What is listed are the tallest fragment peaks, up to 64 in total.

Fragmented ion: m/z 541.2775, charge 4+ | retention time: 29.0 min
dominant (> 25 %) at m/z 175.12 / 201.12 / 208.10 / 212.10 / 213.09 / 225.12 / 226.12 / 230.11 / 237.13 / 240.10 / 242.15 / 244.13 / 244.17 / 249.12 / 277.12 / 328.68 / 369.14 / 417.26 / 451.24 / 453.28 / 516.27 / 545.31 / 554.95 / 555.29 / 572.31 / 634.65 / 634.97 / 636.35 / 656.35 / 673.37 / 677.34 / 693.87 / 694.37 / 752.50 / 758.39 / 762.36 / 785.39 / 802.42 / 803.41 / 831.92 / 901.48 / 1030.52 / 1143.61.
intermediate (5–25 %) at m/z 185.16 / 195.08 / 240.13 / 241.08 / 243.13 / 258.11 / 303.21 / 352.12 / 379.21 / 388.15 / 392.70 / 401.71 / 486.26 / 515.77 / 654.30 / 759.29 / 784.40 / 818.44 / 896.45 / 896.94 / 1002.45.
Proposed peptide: LQQEFEDKLEVEQQNKR picked at isotope +1, probability 0.90
Modified residues: none; Theoretical neutral mass: 2160.0811 Da; Matched intensity: 69%; Protein: Unconventional myosin-XVIIIa (MYO18A, Q92614); Species: Homo sapiens; Observed mass: 2161.081 Da (M+1 peak)
Explained peaks: 175.12 = y1, 303.21 = y2, 417.26 = y3, 545.31 = y4, 673.37 = y5, 802.42 = y6, 401.71 = y6²⁺, 901.48 = y7, 451.24 = y7²⁺, 1030.52 = y8, 515.77 = y8²⁺, 1143.61 = y9, 572.31 = y9²⁺, 636.35 = y10²⁺, 693.87 = y11²⁺, 758.39 = y12²⁺, 831.92 = y13²⁺, 554.95 = y13³⁺, 896.45 = y14²⁺, 242.15 = b2, 656.35 = y5-NH3, 328.68 = y5-NH3²⁺, 784.40 = y6-H2O, 785.39 = y6-NH3, 392.70 = y6-H2O²⁺, 225.12 = b2-NH3, 230.11 = internal QE-CO, 240.10 = internal QE-H2O, 243.13 = internal LE, 244.13 = internal DK, 249.12 = internal EF-CO, 258.11 = internal QE, 277.12 = internal EF, 486.26 = internal EDKL, 516.27 = y8²⁺ iso1, 555.29 = y13³⁺ iso1, 694.37 = y11²⁺ iso1

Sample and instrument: In terms of species, the sample is from Homo sapiens. Experimental condition: clinical group: rheumatoid arthritis; material: CD8+ T cells; method: LC-MS/MS Q Exactive. Enzymatic digestion was performed using trypsin. Acquired with HCD fragmentation.